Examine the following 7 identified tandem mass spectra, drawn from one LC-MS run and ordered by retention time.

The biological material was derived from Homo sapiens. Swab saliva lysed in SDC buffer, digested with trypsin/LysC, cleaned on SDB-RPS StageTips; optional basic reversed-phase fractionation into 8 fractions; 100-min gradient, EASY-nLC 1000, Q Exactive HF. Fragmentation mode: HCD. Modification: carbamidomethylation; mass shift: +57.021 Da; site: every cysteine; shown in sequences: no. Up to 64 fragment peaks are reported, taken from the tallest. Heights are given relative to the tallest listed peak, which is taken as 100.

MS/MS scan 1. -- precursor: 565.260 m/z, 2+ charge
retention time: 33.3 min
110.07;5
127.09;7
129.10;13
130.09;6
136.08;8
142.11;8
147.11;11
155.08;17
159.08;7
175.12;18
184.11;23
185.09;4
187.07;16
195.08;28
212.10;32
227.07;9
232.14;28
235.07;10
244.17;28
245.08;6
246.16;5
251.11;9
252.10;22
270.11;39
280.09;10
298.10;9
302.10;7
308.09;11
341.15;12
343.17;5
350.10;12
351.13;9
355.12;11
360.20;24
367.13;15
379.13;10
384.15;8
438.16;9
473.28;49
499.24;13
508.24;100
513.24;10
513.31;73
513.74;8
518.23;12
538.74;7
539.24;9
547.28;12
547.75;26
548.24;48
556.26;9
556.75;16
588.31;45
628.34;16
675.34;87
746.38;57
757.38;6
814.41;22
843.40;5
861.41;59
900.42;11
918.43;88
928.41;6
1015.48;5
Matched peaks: y1 +R 175.12 | y2 +G 232.14 | y3 +Q 360.20 | y4 +L 473.28 | y5 +D 588.31 | y6 +S 675.34 | y7 +A 746.38 | y8 +D 861.41 | y9 +G 918.43 | y10 +P 1015.48 | y10²⁺ 508.24 | b2 +NP 212.10 | b4 +GD 384.15 | y3-NH3 343.17 | y8-H2O 843.40 | y9-H2O 900.42 | y10-H2O²⁺ 499.24 | b2-NH3 195.08 | b3-H2O 251.11 | b3-NH3 252.10 | b4-NH3 367.13 | b5-NH3 438.16 | a2 184.11 | precursor-H2O²⁺ 556.26 | precursor-NH3²⁺ 556.75 | int. PG-CO 127.09 | int. PG 155.08 | int. AS 159.08 | int. DA 187.07 | int. PGD 270.11 | int. PGDA 341.15
Possible sequences:
- NPGDASDLQGR | good, 90%
Monoisotopic mass: 1128.5160 Da
Share of listed intensity explained: 66%
Protein's organism: Homo sapiens
Observed mass: 1128.505 Da
Residues whose order the peaks leave open: none

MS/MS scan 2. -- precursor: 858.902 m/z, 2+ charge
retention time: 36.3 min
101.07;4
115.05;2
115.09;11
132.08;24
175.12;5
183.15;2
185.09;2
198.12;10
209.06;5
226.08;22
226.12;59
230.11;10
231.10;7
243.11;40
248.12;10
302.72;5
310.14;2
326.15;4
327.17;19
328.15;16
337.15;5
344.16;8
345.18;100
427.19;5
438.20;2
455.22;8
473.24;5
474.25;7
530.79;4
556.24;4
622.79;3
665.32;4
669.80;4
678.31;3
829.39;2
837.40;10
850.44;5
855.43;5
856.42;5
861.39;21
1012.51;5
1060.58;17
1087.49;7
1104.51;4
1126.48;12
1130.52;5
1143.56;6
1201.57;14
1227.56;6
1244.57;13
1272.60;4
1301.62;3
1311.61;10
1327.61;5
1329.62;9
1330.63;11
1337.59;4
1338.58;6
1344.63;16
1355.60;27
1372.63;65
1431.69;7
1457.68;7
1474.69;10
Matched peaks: y2 +QT 248.12 | y3 +P 345.18 | y4 +Q 473.24 | y7 +PER(+0.98) 856.42 | y8 +R 1012.51 | y9 +M 1143.56 | y10 +E 1272.60 | y12 +TT 1474.69 | b2 +NQ 243.11 | b3 +T 344.16 | b7 861.39 | b9 +PE 1087.49 | b10 +R(+0.98) 1244.57 | b10²⁺ 622.79 | b11 +Q 1372.63 | y2-H2O 230.11 | y2-NH3 231.10 | y3-H2O 327.17 | y3-NH3 328.15 | y4-H2O 455.22 | y12-NH3 1457.68 | b2-NH3 226.08 | b3-H2O 326.15 | b4-H2O 427.19 | b5-H2O 556.24 | b11-NH3 1355.60 | b11-NH3²⁺ 678.31 | a11 1344.63 | int. QP-CO 198.12 | int. QP 226.12 | imm Q 101.07
Possible sequences:
- NQTTEMRPER(+0.98)QPQT | firm, 99%
Monoisotopic mass: 1715.7897 Da
Share of listed intensity explained: 71%
Protein's organism: Homo sapiens
Observed mass: 1715.789 Da
Residues whose order the peaks leave open: N1-Q2, P8-E9, Q13-T14

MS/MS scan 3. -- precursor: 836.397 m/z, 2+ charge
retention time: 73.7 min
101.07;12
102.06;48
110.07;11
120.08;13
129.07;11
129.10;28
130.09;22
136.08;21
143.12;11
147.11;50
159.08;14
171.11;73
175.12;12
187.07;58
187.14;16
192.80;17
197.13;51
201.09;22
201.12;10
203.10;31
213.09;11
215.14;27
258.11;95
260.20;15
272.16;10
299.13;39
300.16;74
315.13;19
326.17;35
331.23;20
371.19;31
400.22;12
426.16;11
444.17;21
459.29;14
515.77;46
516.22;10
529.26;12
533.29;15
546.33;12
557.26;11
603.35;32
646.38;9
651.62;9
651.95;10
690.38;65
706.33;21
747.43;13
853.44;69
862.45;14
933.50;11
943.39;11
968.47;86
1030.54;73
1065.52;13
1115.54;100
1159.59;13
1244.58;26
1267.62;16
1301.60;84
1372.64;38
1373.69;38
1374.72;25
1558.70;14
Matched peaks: y1 +K 147.11 | y2 +I 260.20 | y3 +A 331.23 | y4 +Q 459.29 | y5 +S 546.33 | y6 +G 603.35 | y7 +S 690.38 | y8 +Y 853.44 | y9 +D 968.47 | y10 +F 1115.54 | y11 +E 1244.58 | y12 +G 1301.60 | y13 +A 1372.64 | y15 +GQ(+0.98) 1558.70 | b2 +IG 171.11 | b3 +Q(+0.98) 300.16 | b4 +A 371.19 | b6 +GE 557.26 | y1-H2O 129.10 | y1-NH3 130.09 | a2 143.12 | a3 272.16 | a6 529.26 | int. AG 129.07 | int. GQ(+0.98)-CO 159.08 | int. GQ(+0.98) 187.07 | int. Q(+0.98)A 201.09 | int. GQ(+0.98)A 258.11 | int. GQ(+0.98)AG 315.13 | int. SQAI 400.22 | imm Q 101.07 | imm E 102.06 | imm F 120.08 | imm Y 136.08
Possible sequences:
- IGQ(+0.98)AGEFDYSGSQAIK | firm, 99%
Monoisotopic mass: 1670.7788 Da
Share of listed intensity explained: 66%
Protein's organism: Homo sapiens
Observed mass: 1670.779 Da
Residues whose order the peaks leave open: none

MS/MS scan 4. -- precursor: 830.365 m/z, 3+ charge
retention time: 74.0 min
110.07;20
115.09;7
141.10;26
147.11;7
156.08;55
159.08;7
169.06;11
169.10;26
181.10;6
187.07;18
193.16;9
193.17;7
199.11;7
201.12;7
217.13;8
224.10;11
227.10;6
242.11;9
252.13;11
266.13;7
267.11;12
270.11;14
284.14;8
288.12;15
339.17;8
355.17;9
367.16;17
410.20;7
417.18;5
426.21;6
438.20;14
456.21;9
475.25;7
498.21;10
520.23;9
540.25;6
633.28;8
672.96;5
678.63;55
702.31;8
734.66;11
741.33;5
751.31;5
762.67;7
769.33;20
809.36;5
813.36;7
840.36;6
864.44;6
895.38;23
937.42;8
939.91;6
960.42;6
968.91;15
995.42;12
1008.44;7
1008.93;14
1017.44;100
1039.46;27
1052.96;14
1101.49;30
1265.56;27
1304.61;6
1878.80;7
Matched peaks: y1 +H 156.08 | y2 +Q 284.14 | y3 +A 355.17 | y4 +A 426.21 | y5 +N 540.25 | y7 +SW 813.36 | y9 +PE 1039.46 | y9²⁺ 520.23 | y11 +PE 1265.56 | y11²⁺ 633.28 | y14²⁺ +QSH 809.36 | y16²⁺ +GD 895.38 | y17²⁺ +F 968.91 | y18²⁺ +P 1017.44 | y19²⁺ +A 1052.96 | y20²⁺ +P 1101.49 | y20³⁺ 734.66 | b2 +EG 187.07 | b3 +T 288.12 | b5 +PA 456.21 | y2-H2O 266.13 | y2-NH3 267.11 | y18-H2O²⁺ 1008.44 | y18-NH3²⁺ 1008.93 | b2-H2O 169.06 | b3-H2O 270.11 | b4-H2O 367.16 | b5-H2O 438.20 | a2 159.08 | int. PA-CO 141.10 | int. PA 169.10 | int. TP-H2O 181.10 | int. TP 199.11 | int. PE 227.10 | int. PFGD 417.18 | imm H 110.07
Possible sequences:
- EGTPAPFGDQSHPEPESWNAAQH | firm, 99%
Monoisotopic mass: 2488.0680 Da
Share of listed intensity explained: 69%
Protein's organism: Homo sapiens
Observed mass: 2488.073 Da
Residues whose order the peaks leave open: E1-G2, G8-D9, Q10-H12, P13-E14, P15-E16, S17-W18

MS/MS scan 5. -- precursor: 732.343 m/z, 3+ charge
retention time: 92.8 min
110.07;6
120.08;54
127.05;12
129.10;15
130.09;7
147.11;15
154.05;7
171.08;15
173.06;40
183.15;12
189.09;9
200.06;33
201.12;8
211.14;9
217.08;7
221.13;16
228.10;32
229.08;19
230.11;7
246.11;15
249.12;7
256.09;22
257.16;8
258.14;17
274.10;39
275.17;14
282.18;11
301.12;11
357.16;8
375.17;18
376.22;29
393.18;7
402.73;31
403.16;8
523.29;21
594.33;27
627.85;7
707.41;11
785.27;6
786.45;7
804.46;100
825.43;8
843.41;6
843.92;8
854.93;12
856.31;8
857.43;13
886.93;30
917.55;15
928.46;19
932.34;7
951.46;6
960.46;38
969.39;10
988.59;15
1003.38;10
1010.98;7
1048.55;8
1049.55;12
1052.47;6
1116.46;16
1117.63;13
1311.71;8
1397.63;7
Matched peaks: y1 +K 147.11 | y2 +Q 275.17 | y3 +T 376.22 | y4 +F 523.29 | y5 +A 594.33 | y6 +L 707.41 | y7 +P 804.46 | y7²⁺ 402.73 | y8 +L 917.55 | y9 +A 988.59 | y10 +E 1117.63 | y11²⁺ +H 627.85 | y12 +G 1311.71 | y1-H2O 129.10 | y1-NH3 130.09 | y2-H2O 257.16 | y2-NH3 258.14 | y7-H2O 786.45 | int. ALP 282.18 | imm H 110.07 | imm F 120.08
Possible sequences:
- (+43.01)-DTFSCMVGHEALPLAFTQK | good, 90%
Monoisotopic mass: 2194.0187 Da
Share of listed intensity explained: 42%
Protein's organism: Homo sapiens
Observed mass: 2194.007 Da
Residues whose order the peaks leave open: D1-V7

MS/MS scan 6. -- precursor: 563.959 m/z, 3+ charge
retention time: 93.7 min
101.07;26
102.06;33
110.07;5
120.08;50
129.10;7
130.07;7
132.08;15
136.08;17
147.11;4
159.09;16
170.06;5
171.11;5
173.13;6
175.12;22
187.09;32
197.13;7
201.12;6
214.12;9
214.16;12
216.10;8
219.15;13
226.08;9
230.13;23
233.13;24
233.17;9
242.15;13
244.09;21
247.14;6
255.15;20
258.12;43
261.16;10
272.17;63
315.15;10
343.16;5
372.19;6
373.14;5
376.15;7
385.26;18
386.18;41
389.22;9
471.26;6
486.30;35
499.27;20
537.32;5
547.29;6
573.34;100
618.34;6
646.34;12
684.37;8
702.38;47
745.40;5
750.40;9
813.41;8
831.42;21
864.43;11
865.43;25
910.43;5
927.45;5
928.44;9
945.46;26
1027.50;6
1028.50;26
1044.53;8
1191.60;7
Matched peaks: y1 +R 175.12 | y2 +P 272.17 | y3 +I 385.26 | y4 +T 486.30 | y5 +S 573.34 | y6 +E 702.38 | y7 +E 831.42 | y8 +N 945.46 | y9 +V 1044.53 | y10 +F 1191.60 | b2 +AW 258.12 | b3 +Q 386.18 | b4 +L 499.27 | b5 +F 646.34 | b6 +V 745.40 | y2-NH3 255.15 | y6-H2O 684.37 | y7-H2O 813.41 | y8-H2O 927.45 | y8-NH3 928.44 | y9-NH3 1027.50 | a2 230.13 | a5 618.34 | int. VN 214.12 | int. QL-CO 214.16 | int. NE-CO 216.10 | int. FV-CO 219.15 | int. NE-H2O 226.08 | int. LF-CO 233.17 | int. QL 242.15 | int. NE 244.09 | int. FV 247.14 | int. LF 261.16 | int. WQ 315.15 | int. VNE 343.16 | int. NEE 373.14 | int. QLF 389.22 | imm Q 101.07 | imm E 102.06 | imm F 120.08 | imm W 159.09
Possible sequences:
- AWQLFVNEESTIPR | firm, 99%
Monoisotopic mass: 1688.8522 Da
Share of listed intensity explained: 77%
Protein's organism: Homo sapiens
Observed mass: 1688.855 Da
Residues whose order the peaks leave open: A1-W2

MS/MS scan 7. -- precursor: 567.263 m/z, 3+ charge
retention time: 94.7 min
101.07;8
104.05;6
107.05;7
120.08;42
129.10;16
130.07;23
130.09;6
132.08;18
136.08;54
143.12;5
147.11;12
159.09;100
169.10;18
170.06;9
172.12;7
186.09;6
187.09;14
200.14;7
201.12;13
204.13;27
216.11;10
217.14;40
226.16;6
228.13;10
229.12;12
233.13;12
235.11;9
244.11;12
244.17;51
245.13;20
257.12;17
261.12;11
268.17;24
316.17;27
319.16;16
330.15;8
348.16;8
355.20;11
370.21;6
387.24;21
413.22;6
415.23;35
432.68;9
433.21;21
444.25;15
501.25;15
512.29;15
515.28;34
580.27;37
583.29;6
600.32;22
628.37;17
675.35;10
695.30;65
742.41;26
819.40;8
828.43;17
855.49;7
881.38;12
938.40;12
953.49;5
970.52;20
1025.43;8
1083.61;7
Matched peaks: y1 +K 147.11 | y2 +G 204.13 | y3 +D 319.16 | y4 +N 433.21 | y5 +F 580.27 | y6 +D 695.30 | y6²⁺ 348.16 | y7 +W 881.38 | y8 +G 938.40 | y9 +S 1025.43 | b2 +FP 245.13 | b3 +A 316.17 | b4 +V 415.23 | b5 +P 512.29 | b6 +Y 675.35 | b8 +SG 819.40 | y1-H2O 129.10 | y1-NH3 130.09 | y7-NH3²⁺ 432.68 | a2 217.14 | a4 387.24 | int. PA 169.10 | int. GW-CO 216.11 | int. PY-CO 233.13 | int. GW 244.11 | int. PY 261.12 | int. PAV 268.17 | imm F 120.08 | imm Y 136.08 | imm W 159.09
Possible sequences:
- FPAVPYSGWDFNDGK | firm, 99%
Monoisotopic mass: 1698.7678 Da
Share of listed intensity explained: 61%
Observed mass: 1698.767 Da
Residues whose order the peaks leave open: F1-P2